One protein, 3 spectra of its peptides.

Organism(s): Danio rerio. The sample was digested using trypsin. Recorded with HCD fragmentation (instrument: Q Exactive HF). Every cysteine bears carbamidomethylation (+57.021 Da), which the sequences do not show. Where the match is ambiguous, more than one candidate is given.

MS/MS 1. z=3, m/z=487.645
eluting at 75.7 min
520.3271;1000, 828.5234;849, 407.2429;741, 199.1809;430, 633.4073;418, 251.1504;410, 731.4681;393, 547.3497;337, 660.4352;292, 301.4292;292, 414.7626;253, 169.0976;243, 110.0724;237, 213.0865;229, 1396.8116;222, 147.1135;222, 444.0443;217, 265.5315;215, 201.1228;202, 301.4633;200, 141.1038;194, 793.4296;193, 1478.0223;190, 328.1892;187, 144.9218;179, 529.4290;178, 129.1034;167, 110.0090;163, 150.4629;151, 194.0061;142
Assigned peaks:
mz,ion
147.11,y1
547.35,y5
660.44,y6
731.47,y7
828.52,y8
414.76,y8++
251.15,b2
407.24,b4
520.33,b5
633.41,b6
129.10,y1-H2O
141.10,internal PA-CO
169.10,internal PA
201.12,internal LS
110.07,immonium H
Candidate: HLGVILPALLSSLK [99%]

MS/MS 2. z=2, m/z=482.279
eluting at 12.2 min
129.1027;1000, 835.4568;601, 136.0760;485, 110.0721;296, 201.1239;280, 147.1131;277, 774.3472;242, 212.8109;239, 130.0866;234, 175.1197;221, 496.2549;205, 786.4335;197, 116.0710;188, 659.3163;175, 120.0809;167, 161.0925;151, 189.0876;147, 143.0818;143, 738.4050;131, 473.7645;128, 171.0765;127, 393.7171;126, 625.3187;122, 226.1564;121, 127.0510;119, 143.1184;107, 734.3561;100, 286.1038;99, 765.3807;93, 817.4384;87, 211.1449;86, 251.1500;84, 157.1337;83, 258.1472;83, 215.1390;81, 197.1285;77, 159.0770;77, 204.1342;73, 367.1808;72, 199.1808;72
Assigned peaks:
mz,ion
147.11,y1
625.32,y5
738.41,y6
835.46,y7
226.16,b2
817.44,b7
129.10,y1-H2O
130.09,y1-NH3
258.15,y2-H2O
473.76,precursor-NH3++
120.08,immonium F
Candidate: KPLFTTEK [95%]

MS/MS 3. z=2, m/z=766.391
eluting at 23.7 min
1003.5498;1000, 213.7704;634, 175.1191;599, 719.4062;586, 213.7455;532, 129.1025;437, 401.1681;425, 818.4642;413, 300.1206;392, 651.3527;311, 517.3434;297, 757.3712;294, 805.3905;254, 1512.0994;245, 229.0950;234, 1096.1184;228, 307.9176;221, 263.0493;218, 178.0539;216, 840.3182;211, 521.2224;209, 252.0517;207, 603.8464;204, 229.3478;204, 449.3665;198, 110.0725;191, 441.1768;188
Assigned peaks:
mz,ion
175.12,y1
517.34,y4
719.41,y6
818.46,y7
1003.55,y9
300.12,b3
401.17,b4
757.37,precursor-H2O++
Candidate: (ac)-AADTQGQVSDTLKR [99%]

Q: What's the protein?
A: Stalled ribosome sensor GCN1 (gcn1, A0AC58G8S1).